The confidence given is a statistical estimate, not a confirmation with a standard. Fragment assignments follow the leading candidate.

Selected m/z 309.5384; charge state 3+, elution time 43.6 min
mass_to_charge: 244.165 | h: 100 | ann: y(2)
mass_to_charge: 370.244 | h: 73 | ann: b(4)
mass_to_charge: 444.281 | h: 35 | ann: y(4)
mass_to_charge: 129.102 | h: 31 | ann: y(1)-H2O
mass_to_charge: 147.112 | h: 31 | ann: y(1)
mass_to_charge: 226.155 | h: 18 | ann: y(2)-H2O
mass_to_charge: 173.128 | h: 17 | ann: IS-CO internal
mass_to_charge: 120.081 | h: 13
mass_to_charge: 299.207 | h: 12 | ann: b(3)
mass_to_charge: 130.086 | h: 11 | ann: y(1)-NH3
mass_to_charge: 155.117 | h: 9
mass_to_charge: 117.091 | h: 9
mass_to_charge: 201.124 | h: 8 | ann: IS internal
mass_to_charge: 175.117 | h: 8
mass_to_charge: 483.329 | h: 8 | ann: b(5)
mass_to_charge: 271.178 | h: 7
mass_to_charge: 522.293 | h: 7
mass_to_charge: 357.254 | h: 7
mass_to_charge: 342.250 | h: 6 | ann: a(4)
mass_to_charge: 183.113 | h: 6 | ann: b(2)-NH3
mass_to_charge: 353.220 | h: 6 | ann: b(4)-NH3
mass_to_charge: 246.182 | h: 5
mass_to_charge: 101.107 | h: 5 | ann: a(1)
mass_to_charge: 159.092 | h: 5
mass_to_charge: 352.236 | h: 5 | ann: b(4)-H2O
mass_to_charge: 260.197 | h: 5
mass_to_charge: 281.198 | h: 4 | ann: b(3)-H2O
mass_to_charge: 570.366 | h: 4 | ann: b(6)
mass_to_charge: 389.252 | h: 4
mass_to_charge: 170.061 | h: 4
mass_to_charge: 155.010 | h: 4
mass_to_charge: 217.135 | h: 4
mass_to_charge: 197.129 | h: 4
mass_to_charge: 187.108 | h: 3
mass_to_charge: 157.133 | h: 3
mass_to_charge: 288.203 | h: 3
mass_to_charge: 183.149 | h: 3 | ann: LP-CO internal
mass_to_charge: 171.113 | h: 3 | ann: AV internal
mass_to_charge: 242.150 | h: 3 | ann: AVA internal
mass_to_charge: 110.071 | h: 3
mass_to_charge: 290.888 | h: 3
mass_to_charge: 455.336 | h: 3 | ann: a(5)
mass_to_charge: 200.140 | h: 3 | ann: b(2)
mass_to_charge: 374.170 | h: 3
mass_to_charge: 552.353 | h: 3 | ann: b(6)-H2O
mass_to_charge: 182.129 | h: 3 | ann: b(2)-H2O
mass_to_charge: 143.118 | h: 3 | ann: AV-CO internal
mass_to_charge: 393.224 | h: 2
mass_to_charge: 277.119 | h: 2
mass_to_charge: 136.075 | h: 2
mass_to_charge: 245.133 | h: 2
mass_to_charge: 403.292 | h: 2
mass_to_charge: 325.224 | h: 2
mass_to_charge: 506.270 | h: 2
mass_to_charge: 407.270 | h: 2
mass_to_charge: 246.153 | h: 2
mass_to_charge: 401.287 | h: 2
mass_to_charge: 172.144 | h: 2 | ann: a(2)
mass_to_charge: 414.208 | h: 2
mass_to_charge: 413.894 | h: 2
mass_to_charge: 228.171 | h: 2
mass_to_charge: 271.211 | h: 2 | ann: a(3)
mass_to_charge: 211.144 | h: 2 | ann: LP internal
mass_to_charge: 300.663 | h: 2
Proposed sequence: KAVAISLPK
Assignment confidence: high, 99%
Elemental formula: C43H79N11O11; Error: -2.9 ppm; Share of listed intensity explained: 74%; Bond coverage: 7 of 8; Order not shown by the fragments: K1-A2

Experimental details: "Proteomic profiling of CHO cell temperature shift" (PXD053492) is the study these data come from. Origin (species): Cricetulus griseus. Sample details: strain: CHO-K1 (monoclonal antibody producing); material: cells; medium: SFM-II; treatment: 37 °C (no shift). Proteins were proteolysed with trypsin. The mass spectrometer used was Orbitrap Eclipse, with HCD as the fragmentation method.